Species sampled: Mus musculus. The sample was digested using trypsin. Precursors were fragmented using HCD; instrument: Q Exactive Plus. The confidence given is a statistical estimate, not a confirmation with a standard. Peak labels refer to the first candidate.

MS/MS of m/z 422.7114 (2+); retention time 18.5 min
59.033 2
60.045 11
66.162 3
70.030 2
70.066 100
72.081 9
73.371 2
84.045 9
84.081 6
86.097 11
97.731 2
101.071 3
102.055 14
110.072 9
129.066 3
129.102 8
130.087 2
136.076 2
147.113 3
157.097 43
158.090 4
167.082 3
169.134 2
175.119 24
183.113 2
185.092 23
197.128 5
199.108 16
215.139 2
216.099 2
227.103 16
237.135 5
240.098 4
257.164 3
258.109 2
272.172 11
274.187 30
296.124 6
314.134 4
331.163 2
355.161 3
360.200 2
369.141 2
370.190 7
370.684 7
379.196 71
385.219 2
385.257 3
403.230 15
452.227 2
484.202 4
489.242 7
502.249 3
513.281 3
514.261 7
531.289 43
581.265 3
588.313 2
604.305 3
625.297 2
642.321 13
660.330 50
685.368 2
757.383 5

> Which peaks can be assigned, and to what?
[(175.119, "y1"), (274.187, "y2"), (403.230, "y3"), (531.289, "y4"), (660.330, "y5"), (757.383, "y6"), (379.196, "y6^2"), (185.092, "b2"), (314.134, "b3"), (158.090, "y1-NH3"), (257.164, "y2-NH3"), (385.219, "y3-H2O"), (513.281, "y4-H2O"), (514.261, "y4-NH3"), (642.321, "y5-H2O"), (370.190, "y6-H2O^2"), (370.684, "y6-NH3^2"), (167.082, "b2-H2O"), (296.124, "b3-H2O"), (60.045, "a1"), (157.097, "a2"), (199.108, "internal-PE-CO"), (227.103, "internal-PE"), (240.098, "internal-EQ-H2O"), (258.109, "internal-EQ"), (355.161, "internal-PEQ"), (484.202, "internal-PEQE"), (70.066, "imm(P)"), (72.081, "imm(V)"), (84.045, "imm(E-H2O)"), (101.071, "imm(Q)"), (102.055, "imm(E)")]

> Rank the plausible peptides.
1) SPEQEVR - 99%

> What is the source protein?
Microtubule-associated protein 1A (Map1a, Q9QYR6), residues 1648 to 1654.

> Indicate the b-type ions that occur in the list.
b2 and b3.

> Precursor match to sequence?
By calculation the m/z is 422.7116, which means an error of -0.5 ppm.